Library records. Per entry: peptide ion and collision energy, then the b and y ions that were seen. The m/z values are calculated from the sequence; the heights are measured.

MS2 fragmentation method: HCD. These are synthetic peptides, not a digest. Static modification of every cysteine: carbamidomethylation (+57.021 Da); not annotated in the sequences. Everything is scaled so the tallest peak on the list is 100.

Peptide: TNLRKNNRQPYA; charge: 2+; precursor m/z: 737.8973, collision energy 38
moz:216.098; rel:100; annotation:b2 / moz:253.118; rel:55; annotation:y2 /
moz:350.171; rel:80; annotation:y3 / moz:485.283; rel:48; annotation:b4 /
moz:499.286; rel:88; annotation:b8++ / moz:563.315; rel:61; annotation:b9++ /
moz:634.331; rel:32; annotation:y5 / moz:748.374; rel:29; annotation:y6 /
moz:862.417; rel:62; annotation:y7 / moz:990.512; rel:95; annotation:y8

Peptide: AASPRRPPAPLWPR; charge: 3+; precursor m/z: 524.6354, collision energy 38
moz:143.081; rel:49; annotation:b2 / moz:175.119; rel:62; annotation:y1 /
moz:230.114; rel:7; annotation:b3 / moz:272.172; rel:25; annotation:y2 /
moz:320.188; rel:14; annotation:b6++ / moz:327.166; rel:3; annotation:b4 /
moz:334.698; rel:22; annotation:y5++ / moz:368.714; rel:2; annotation:b7++ /
moz:418.742; rel:2; annotation:y7++ / moz:452.759; rel:16; annotation:b9++ /
moz:458.251; rel:25; annotation:y3 / moz:467.269; rel:16; annotation:y8++ /
moz:501.286; rel:14; annotation:b10++ / moz:545.319; rel:7; annotation:y9++ /
moz:557.828; rel:42; annotation:b11++ / moz:571.335; rel:25; annotation:y4 /
moz:639.369; rel:8; annotation:b6 / moz:650.867; rel:43; annotation:b12++ /
moz:668.388; rel:100; annotation:y5 / moz:671.896; rel:3; annotation:y11++ /
moz:699.394; rel:6; annotation:b13++ / moz:715.412; rel:3; annotation:y12++ /
moz:739.425; rel:12; annotation:y6 / moz:833.474; rel:1; annotation:b8 /
moz:836.478; rel:14; annotation:y7 / moz:933.531; rel:30; annotation:y8 /
moz:1114.648; rel:2; annotation:b11

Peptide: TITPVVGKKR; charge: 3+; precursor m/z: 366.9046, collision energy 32
moz:175.119; rel:31; annotation:y1 / moz:215.139; rel:14; annotation:b2 /
moz:244.669; rel:3; annotation:y4++ / moz:294.203; rel:10; annotation:y5++ /
moz:303.214; rel:7; annotation:y2 / moz:316.187; rel:1; annotation:b3 /
moz:343.737; rel:10; annotation:y6++ / moz:392.264; rel:56; annotation:y7++ /
moz:431.309; rel:6; annotation:y3 / moz:442.787; rel:17; annotation:y8++ /
moz:488.330; rel:69; annotation:y4 / moz:587.399; rel:100; annotation:y5 /
moz:686.467; rel:52; annotation:y6 / moz:783.520; rel:14; annotation:y7

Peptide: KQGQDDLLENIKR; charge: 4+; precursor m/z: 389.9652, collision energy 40
moz:175.119; rel:100; annotation:y1 / moz:208.653; rel:2; annotation:y3++ /
moz:257.161; rel:11; annotation:b2 / moz:258.161; rel:1; annotation:y6+++ /
moz:265.674; rel:8; annotation:y4++ / moz:303.214; rel:24; annotation:y2 /
moz:314.182; rel:7; annotation:b3 / moz:330.195; rel:10; annotation:y5++ /
moz:386.737; rel:24; annotation:y6++ / moz:416.298; rel:18; annotation:y3 /
moz:442.241; rel:3; annotation:b4 / moz:443.279; rel:3; annotation:y7++ /
moz:530.341; rel:45; annotation:y4 / moz:557.268; rel:6; annotation:b5 /
moz:659.383; rel:48; annotation:y5 / moz:672.295; rel:7; annotation:b6 /
moz:772.468; rel:15; annotation:y6

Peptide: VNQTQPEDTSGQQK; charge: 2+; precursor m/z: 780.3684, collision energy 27
moz:147.113; rel:1; annotation:y1 / moz:214.119; rel:5; annotation:b2 /
moz:275.171; rel:2; annotation:y2 / moz:342.177; rel:15; annotation:b3 /
moz:403.230; rel:1; annotation:y3 / moz:443.225; rel:11; annotation:b4 /
moz:460.251; rel:7; annotation:y4 / moz:495.230; rel:2; annotation:y9++ /
moz:547.283; rel:3; annotation:y5 / moz:559.260; rel:1; annotation:y10++ /
moz:571.283; rel:17; annotation:b5 / moz:648.331; rel:5; annotation:y6 /
moz:673.813; rel:6; annotation:y12++ / moz:730.834; rel:1; annotation:y13++ /
moz:763.358; rel:6; annotation:y7 / moz:797.379; rel:1; annotation:b7 /
moz:892.401; rel:2; annotation:y8 / moz:989.453; rel:100; annotation:y9 /
moz:1100.485; rel:7; annotation:b10 / moz:1117.512; rel:8; annotation:y10 /
moz:1218.560; rel:14; annotation:y11 / moz:1346.618; rel:1; annotation:y12

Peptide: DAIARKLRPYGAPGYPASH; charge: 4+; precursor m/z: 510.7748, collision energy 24
moz:156.077; rel:5; annotation:y1 / moz:187.071; rel:1; annotation:b2 /
moz:206.103; rel:10; annotation:y4++ / moz:243.109; rel:2; annotation:y2 /
moz:287.635; rel:1; annotation:y5++ / moz:314.146; rel:2; annotation:y3 /
moz:364.672; rel:6; annotation:y7++ / moz:411.199; rel:19; annotation:y4 /
moz:438.254; rel:1; annotation:b12+++ / moz:470.605; rel:1; annotation:b13+++ /
moz:489.612; rel:3; annotation:b14+++ / moz:510.233; rel:100; annotation:y10++ /
moz:543.967; rel:1; annotation:b15+++ / moz:574.262; rel:1; annotation:y5 /
moz:580.981; rel:1; annotation:y16+++ / moz:618.676; rel:1; annotation:y17+++ /
moz:621.359; rel:1; annotation:b11++ / moz:631.283; rel:2; annotation:y6 /
moz:656.878; rel:15; annotation:b12++ / moz:728.336; rel:1; annotation:y7 /
moz:733.915; rel:34; annotation:b14++ / moz:815.447; rel:9; annotation:b15++

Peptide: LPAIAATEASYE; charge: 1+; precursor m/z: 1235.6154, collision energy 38
moz:148.060; rel:1; annotation:y1 / moz:211.144; rel:32; annotation:b2 /
moz:282.181; rel:100; annotation:b3 / moz:311.124; rel:4; annotation:y2 /
moz:395.265; rel:12; annotation:b4 / moz:398.156; rel:1; annotation:y3 /
moz:466.302; rel:7; annotation:b5 / moz:469.193; rel:1; annotation:y4 /
moz:537.340; rel:3; annotation:b6 / moz:638.387; rel:1; annotation:b7 /
moz:767.430; rel:1; annotation:b8

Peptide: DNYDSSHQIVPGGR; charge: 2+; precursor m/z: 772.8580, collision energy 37
moz:175.119; rel:10; annotation:y1 / moz:230.077; rel:27; annotation:b2 /
moz:289.162; rel:5; annotation:y3 / moz:386.215; rel:100; annotation:y4 /
moz:432.246; rel:8; annotation:y8++ / moz:485.283; rel:33; annotation:y5 /
moz:598.367; rel:37; annotation:y6 / moz:726.426; rel:35; annotation:y7 /
moz:819.290; rel:9; annotation:b7 / moz:863.485; rel:20; annotation:y8 /
moz:947.349; rel:9; annotation:b8 / moz:950.517; rel:10; annotation:y9 /
moz:1037.549; rel:12; annotation:y10 / moz:1152.576; rel:15; annotation:y11

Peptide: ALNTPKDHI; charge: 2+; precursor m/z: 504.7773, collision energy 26
moz:132.102; rel:10; annotation:y1 / moz:185.128; rel:51; annotation:b2 /
moz:269.161; rel:14; annotation:y2 / moz:299.171; rel:20; annotation:b3 /
moz:355.695; rel:5; annotation:y6++ / moz:400.219; rel:22; annotation:b4 /
moz:412.717; rel:54; annotation:y7++ / moz:439.230; rel:72; annotation:b8++ /
moz:469.259; rel:19; annotation:y8++ / moz:609.336; rel:94; annotation:y5 /
moz:710.383; rel:37; annotation:y6 / moz:740.394; rel:15; annotation:b7 /
moz:824.426; rel:100; annotation:y7 / moz:877.453; rel:37; annotation:b8

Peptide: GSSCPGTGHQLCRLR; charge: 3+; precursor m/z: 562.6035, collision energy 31
moz:145.061; rel:3; annotation:b2 / moz:175.119; rel:2; annotation:y1 /
moz:232.093; rel:1; annotation:b3 / moz:288.203; rel:1; annotation:y2 /
moz:392.123; rel:1; annotation:b4 / moz:423.242; rel:1; annotation:y6++ /
moz:491.772; rel:1; annotation:y7++ / moz:520.283; rel:2; annotation:y8++ /
moz:570.806; rel:2; annotation:y9++ / moz:599.317; rel:8; annotation:y10++ /
moz:647.844; rel:100; annotation:y11++ / moz:727.859; rel:10; annotation:y12++ /
moz:771.375; rel:10; annotation:y13++

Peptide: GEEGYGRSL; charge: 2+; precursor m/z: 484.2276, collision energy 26
moz:132.102; rel:4; annotation:y1 / moz:187.071; rel:75; annotation:b2 /
moz:219.134; rel:6; annotation:y2 / moz:298.164; rel:9; annotation:y5++ /
moz:316.114; rel:11; annotation:b3 / moz:326.674; rel:2; annotation:y6++ /
moz:373.135; rel:4; annotation:b4 / moz:375.235; rel:6; annotation:y3 /
moz:391.196; rel:7; annotation:y7++ / moz:418.680; rel:1; annotation:b8++ /
moz:432.257; rel:64; annotation:y4 / moz:455.717; rel:1; annotation:y8++ /
moz:536.199; rel:2; annotation:b5 / moz:595.320; rel:30; annotation:y5 /
moz:652.341; rel:100; annotation:y6 / moz:749.321; rel:3; annotation:b7 /
moz:781.384; rel:77; annotation:y7 / moz:836.353; rel:2; annotation:b8

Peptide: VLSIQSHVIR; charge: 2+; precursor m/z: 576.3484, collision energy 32
moz:175.119; rel:11; annotation:y1 / moz:213.160; rel:30; annotation:b2 /
moz:288.203; rel:8; annotation:y2 / moz:300.192; rel:17; annotation:b3 /
moz:306.185; rel:1; annotation:y5++ / moz:370.214; rel:7; annotation:y6++ /
moz:387.271; rel:6; annotation:y3 / moz:413.276; rel:1; annotation:b4 /
moz:426.756; rel:11; annotation:y7++ / moz:470.272; rel:44; annotation:y8++ /
moz:524.330; rel:11; annotation:y4 / moz:526.814; rel:25; annotation:y9++ /
moz:611.362; rel:34; annotation:y5 / moz:739.421; rel:56; annotation:y6 /
moz:765.425; rel:4; annotation:b7 / moz:852.505; rel:17; annotation:y7 /
moz:864.494; rel:2; annotation:b8 / moz:939.537; rel:100; annotation:y8 /
moz:977.578; rel:1; annotation:b9

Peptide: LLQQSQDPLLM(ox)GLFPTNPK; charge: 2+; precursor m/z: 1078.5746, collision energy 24
moz:147.113; rel:8; annotation:y1 / moz:227.175; rel:4; annotation:b2 /
moz:244.166; rel:32; annotation:y2 / moz:355.234; rel:16; annotation:b3 /
moz:358.208; rel:10; annotation:y3 / moz:459.256; rel:4; annotation:y4 /
moz:483.293; rel:15; annotation:b4 / moz:556.309; rel:100; annotation:y5 /
moz:567.305; rel:3; annotation:y10++ / moz:570.325; rel:12; annotation:b5 /
moz:698.383; rel:10; annotation:b6 / moz:703.377; rel:35; annotation:y6 /
moz:813.410; rel:43; annotation:b7 / moz:816.461; rel:4; annotation:y7 /
moz:873.483; rel:22; annotation:y8 / moz:901.461; rel:7; annotation:y16++ /
moz:965.491; rel:21; annotation:y17++ / moz:1020.518; rel:21; annotation:y9 /
moz:1023.547; rel:9; annotation:b9 / moz:1133.602; rel:13; annotation:y10 /
moz:1136.631; rel:11; annotation:b10 / moz:1283.666; rel:12; annotation:b11 /
moz:1343.739; rel:56; annotation:y12 / moz:1453.772; rel:8; annotation:b13 /
moz:1458.766; rel:20; annotation:y13 / moz:1586.825; rel:8; annotation:y14 /
moz:1600.840; rel:22; annotation:b14 / moz:1673.857; rel:18; annotation:y15 /
moz:1801.915; rel:6; annotation:y16 / moz:1912.984; rel:5; annotation:b17

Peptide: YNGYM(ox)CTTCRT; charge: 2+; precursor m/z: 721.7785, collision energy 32
moz:276.167; rel:15; annotation:y2 / moz:278.114; rel:41; annotation:b2 /
moz:335.135; rel:40; annotation:b3 / moz:436.197; rel:22; annotation:y3 /
moz:473.183; rel:17; annotation:y7++ / moz:498.198; rel:4; annotation:b4 /
moz:537.245; rel:36; annotation:y4 / moz:554.715; rel:8; annotation:y8++ /
moz:638.293; rel:42; annotation:y5 / moz:640.247; rel:4; annotation:y10++ /
moz:645.234; rel:2; annotation:b5 / moz:662.249; rel:2; annotation:b10++ /
moz:798.323; rel:100; annotation:y6 / moz:945.359; rel:65; annotation:y7 /
moz:1108.422; rel:12; annotation:y8 / moz:1165.443; rel:49; annotation:y9 /
moz:1279.486; rel:6; annotation:y10